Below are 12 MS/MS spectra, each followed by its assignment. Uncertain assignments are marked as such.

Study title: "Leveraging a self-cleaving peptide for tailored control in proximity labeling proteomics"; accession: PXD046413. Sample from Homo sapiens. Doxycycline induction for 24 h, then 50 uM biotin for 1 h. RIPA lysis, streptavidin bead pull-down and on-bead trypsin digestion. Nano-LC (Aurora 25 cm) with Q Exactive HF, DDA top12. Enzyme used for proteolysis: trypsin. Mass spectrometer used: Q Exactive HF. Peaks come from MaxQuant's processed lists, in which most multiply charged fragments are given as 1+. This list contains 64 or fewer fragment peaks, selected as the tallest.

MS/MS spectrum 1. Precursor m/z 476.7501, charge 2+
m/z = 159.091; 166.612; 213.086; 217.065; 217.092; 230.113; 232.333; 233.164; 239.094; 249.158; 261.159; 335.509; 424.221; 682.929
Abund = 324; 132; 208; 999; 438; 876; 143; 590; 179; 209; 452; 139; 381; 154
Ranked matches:
#1 FLYIWPN: 90%
Theoretical neutral mass: 951.4854 Da
Error: +0.2 ppm
Species: Homo sapiens
Stretches of unproven order: F1-L2, I4-W5, P6-N7
Fragment annotation: immonium W 159.091 | y2-NH3 213.086 | y2 230.113 | a2 233.164 | b2 261.159 | b3 424.221

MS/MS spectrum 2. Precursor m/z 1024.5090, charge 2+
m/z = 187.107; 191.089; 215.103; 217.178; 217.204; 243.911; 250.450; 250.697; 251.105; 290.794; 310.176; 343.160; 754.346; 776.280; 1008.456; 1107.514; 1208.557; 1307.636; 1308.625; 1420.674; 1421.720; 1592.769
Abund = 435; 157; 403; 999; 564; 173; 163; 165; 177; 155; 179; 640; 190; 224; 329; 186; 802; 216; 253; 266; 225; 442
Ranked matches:
#1 DVQIGDIVTVGEC[+119.0041]RPLSK: 35%
#2 anything else: 65%
Fragment annotation: a2 187.107 | b2 215.103 | b3 343.160 | y8 1008.456 | y9 1107.514 | y11 1307.636 | y14 1592.769

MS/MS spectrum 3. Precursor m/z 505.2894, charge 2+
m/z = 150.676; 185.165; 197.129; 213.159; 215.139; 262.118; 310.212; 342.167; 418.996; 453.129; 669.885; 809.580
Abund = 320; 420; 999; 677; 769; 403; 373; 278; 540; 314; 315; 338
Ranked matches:
#1 VLPPPAGYVP: 55%
#2 anything else: 45%
Fragment annotation: a2 185.165 | y2-H2O 197.129 | b2 213.159 | y2 215.139 | b3 310.212

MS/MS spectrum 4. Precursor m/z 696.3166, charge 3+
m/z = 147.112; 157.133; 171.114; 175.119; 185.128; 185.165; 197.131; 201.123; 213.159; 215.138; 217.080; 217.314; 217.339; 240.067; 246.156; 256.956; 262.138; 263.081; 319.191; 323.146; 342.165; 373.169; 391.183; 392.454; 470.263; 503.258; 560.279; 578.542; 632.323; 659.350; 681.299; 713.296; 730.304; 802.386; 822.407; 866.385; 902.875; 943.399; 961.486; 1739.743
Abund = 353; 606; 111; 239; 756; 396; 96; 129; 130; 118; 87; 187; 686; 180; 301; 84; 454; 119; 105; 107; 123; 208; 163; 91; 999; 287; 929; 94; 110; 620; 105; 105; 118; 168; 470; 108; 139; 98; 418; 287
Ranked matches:
#1 IAVTYNHDGSYSM(+15.99)QIEDK: 90%
Theoretical neutral mass: 2085.9313 Da
Error: -1.6 ppm
Species: Homo sapiens
Stretches of unproven order: I1-A2, V3-N6, H7-Y11, S12-M13, Q14-I15
Fragment annotation: y1 147.112 | a2 157.133 | b2 185.128 | y2 262.138 | y3-H2O 373.169 | y3 391.183 | y5 632.323 | y12-CH4SO^2+ 681.299 | y12^2+ 713.296 | y7-CH4SO 802.386 | y7 866.385 | y16-NH3^2+ 943.399 | y15-CH4SO 1739.743

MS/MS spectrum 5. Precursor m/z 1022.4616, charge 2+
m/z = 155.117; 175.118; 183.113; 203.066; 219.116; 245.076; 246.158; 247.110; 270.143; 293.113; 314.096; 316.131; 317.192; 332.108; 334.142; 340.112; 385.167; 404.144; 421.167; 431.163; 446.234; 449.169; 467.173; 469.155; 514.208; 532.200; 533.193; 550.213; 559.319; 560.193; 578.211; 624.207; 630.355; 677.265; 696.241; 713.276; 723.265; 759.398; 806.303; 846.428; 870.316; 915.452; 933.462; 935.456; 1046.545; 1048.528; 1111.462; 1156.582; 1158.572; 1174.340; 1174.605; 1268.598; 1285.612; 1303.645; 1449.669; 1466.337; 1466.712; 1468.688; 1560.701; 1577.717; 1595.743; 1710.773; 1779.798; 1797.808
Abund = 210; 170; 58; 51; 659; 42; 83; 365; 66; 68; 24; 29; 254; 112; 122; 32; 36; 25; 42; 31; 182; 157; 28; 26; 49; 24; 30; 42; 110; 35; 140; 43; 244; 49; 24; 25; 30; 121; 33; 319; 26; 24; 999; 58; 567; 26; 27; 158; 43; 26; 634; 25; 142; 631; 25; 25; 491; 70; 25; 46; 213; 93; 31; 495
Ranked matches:
#1 NC[+45.9877]SRAATVM[+15.9949]INC[+45.9877]LLQE[+14.0157]R: 40%
#2 anything else: 60%
Fragment annotation: y1 175.118 | y3 446.234 | y4 559.319 | b5 578.211 | y8 1048.528 | y12-NH3 1449.669 | y12 1466.712

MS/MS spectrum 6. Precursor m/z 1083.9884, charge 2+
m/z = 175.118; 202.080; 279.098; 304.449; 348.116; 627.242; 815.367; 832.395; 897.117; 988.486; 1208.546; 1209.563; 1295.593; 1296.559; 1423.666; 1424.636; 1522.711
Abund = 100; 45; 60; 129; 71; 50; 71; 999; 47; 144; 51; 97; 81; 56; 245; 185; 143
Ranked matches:
#1 AENNSEVGASGYGVPGPTW(+3.99)DR: 35%
#2 anything else: 65%
Fragment annotation: y1 175.118 | int NS 202.080 | b6-H2O 627.242 | y7-NH3 815.367 | y7 832.395 | y9 988.486 | y11 1208.546 | y12 1295.593 | y14 1423.666 | y15 1522.711

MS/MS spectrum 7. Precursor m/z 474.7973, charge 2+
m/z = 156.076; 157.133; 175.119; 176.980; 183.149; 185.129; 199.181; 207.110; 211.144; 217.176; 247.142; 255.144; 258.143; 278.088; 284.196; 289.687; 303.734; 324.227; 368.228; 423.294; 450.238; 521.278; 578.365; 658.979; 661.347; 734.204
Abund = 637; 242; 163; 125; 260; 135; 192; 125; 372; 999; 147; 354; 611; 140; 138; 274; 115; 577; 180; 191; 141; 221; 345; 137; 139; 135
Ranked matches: no peptide assigned

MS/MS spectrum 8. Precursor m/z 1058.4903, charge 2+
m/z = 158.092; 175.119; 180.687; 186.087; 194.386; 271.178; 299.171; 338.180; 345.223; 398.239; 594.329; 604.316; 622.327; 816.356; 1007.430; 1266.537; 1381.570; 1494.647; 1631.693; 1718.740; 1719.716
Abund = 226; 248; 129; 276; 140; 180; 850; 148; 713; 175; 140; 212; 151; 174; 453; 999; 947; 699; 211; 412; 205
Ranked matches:
#1 NALVSHLDGTTPVC[+119.0041]EDIGR: 35%
#2 anything else: 65%
Fragment annotation: a2 158.092 | y1 175.119 | b2 186.087 | a3 271.178 | b3 299.171 | int SHL 338.180 | y3 345.223 | b4 398.239 | a6 594.329 | b6-H2O 604.316 | b6 622.327 | y14^2+ 816.356 | y8 1007.430 | y11 1266.537 | y12 1381.570 | y13 1494.647 | y14 1631.693 | y15 1718.740

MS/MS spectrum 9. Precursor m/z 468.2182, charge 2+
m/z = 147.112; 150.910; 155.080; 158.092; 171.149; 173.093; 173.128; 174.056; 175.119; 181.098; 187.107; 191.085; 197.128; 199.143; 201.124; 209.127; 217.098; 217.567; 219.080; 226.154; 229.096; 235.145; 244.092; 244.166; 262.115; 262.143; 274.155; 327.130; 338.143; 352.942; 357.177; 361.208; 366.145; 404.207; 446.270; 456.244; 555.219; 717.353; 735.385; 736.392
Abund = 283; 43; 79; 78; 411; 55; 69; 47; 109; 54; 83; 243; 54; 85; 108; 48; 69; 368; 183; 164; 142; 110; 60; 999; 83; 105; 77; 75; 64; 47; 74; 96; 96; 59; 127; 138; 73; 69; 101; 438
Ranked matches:
#1 M(+15.99)AFNPDPK: 99%
Theoretical neutral mass: 934.4219 Da
Error: -0.0 ppm
Species: Homo sapiens
Stretches of unproven order: M1-A2, P5-D6
Fragment annotation: y1 147.112 | b2-CH4SO 155.080 | a2 191.085 | b2 219.080 | y2-H2O 226.154 | y2 244.166 | int NPD 327.130 | b3 366.145 | y4 456.244 | y6 717.353

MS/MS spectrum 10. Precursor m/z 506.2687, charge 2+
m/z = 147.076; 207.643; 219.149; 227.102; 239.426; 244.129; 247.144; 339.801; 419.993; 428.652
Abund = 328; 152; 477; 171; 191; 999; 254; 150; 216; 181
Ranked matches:
#1 FVFFNIPQ: 70%
#2 anything else: 30%
Fragment annotation: y1 147.076 | a2 219.149 | y2-NH3 227.102 | y2 244.129 | b2 247.144

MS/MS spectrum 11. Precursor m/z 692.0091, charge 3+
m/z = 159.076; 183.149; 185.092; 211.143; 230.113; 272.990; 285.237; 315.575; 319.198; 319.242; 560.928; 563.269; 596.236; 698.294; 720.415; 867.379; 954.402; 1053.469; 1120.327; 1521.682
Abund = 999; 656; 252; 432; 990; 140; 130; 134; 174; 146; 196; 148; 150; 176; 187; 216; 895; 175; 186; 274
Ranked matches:
#1 SAALPIFSSFVSNW(+3.99)DEATK: 40%
#2 anything else: 60%
Fragment annotation: b2 159.076 | int LP-CO 183.149 | int LP 211.143 | b3 230.113 | y3 319.198 | y5 563.269 | y7 867.379 | y8 954.402 | y9 1053.469 | y13 1521.682

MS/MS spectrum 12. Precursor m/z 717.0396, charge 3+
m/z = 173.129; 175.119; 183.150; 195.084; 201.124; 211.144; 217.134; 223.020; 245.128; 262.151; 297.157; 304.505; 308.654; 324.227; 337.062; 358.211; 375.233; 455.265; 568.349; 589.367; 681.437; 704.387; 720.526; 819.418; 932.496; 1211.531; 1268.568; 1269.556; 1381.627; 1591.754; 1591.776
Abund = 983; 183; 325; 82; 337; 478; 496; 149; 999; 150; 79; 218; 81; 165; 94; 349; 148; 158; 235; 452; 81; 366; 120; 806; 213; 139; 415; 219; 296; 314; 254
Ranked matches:
#1 TVPFLPLLGGC[+119.0041]IDDTILSR: 40%
#2 anything else: 60%
Fragment annotation: a2 173.129 | y1 175.119 | int LP-CO 183.150 | b2 201.124 | int LP 211.144 | y2-NH3 245.128 | y2 262.151 | int LPL 324.227 | int GGC[+119.0041] 337.062 | y3-NH3 358.211 | y3 375.233 | int PFLP 455.265 | int PFLPL 568.349 | y5 589.367 | y6 704.387 | y7 819.418 | y8 932.496 | y10 1211.531 | y11 1268.568 | y12 1381.627 | y14 1591.776